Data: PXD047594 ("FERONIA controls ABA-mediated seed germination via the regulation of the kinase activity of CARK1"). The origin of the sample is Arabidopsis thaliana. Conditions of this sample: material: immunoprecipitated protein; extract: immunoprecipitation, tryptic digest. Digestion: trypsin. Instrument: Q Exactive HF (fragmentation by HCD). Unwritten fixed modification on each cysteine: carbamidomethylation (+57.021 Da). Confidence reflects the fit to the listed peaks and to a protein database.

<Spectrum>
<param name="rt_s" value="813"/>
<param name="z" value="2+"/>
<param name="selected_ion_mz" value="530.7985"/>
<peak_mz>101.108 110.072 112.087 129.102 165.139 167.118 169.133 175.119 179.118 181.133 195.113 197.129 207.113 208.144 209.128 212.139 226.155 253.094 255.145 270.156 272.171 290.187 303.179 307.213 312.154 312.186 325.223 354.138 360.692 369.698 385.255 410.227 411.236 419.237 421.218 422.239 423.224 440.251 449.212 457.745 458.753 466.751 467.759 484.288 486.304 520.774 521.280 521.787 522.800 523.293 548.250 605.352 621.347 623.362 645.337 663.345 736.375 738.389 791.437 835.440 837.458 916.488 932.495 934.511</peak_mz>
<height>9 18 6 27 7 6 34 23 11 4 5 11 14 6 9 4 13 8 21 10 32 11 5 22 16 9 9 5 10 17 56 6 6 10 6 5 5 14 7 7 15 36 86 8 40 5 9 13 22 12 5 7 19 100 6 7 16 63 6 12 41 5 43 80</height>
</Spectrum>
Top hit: KP[Oxidation]DRYLPR
Posterior probability: 0.55
Runners-up: something else (0.45)
What each peak is:
101.108 → a1
112.087 → Imm-R-NH3
175.119 → y1
255.145 → y2-NH3
272.171 → y2
385.255 → y3
410.227 → y6 2+
457.745 → y7-H2O 2+
466.751 → y7 2+
548.250 → int. P[Oxidation]DRY
932.495 → y7